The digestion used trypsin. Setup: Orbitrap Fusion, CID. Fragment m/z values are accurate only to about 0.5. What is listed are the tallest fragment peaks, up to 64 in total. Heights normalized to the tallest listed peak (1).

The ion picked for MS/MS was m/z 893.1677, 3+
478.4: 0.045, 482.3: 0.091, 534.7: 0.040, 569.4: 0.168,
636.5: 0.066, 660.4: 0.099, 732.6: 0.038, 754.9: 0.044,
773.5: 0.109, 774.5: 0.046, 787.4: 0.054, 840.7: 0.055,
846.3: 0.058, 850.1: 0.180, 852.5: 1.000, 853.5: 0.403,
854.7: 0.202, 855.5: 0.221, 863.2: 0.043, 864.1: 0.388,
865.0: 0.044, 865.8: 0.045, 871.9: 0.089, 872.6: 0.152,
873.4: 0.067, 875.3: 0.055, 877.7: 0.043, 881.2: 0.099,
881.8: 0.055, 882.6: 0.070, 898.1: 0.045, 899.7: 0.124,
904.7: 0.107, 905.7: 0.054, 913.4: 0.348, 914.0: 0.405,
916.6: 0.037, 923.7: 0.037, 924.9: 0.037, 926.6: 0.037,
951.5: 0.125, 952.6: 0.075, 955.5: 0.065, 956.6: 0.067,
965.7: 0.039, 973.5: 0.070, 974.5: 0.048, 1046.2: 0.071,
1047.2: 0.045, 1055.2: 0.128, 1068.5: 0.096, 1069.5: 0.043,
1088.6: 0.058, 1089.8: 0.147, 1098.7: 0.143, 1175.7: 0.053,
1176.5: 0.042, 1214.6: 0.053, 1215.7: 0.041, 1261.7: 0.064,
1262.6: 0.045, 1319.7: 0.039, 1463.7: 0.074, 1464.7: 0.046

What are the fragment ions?
482.3 y4
569.4 y5 +S
852.5 y8 +PSV
951.5 y9 +V
1088.6 y10 +H
1175.7 y11 +S
1319.7 y13 +GS
1463.7 y15 +GS
732.6 y15++
773.5 b5
872.6 b6 +V
1214.6 b9 +TIQ
864.1 b15++
913.4 b16++ +V
1055.2 b19++ +PSV
1098.7 b20++ +S
955.5 b7-H2O
904.7 b16-H2O++
1089.8 b20-H2O++
660.4 b4 or y13++
774.5 b5 iso1
853.5 y8 iso1
873.4 b6 iso1
952.6 y9 iso1
1176.5 y11 iso1
1215.7 b9 iso1
1464.7 y15 iso1

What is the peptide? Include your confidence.
(tmt)-ETSLIVTIQGSGSSHVPSVSPPIR
Certainty: very likely

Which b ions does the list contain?
b5, b6, b9, b15, b16, b19 and b20.

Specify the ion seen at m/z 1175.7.
Ion: y11. m/z: 1175.7. Corresponds to the last 11 residues (SHVPSVSPPIR), charge 1+.

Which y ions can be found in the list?
y4, y5, y8, y9, y10, y11, y13 and y15.

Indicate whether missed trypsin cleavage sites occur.
None were missed.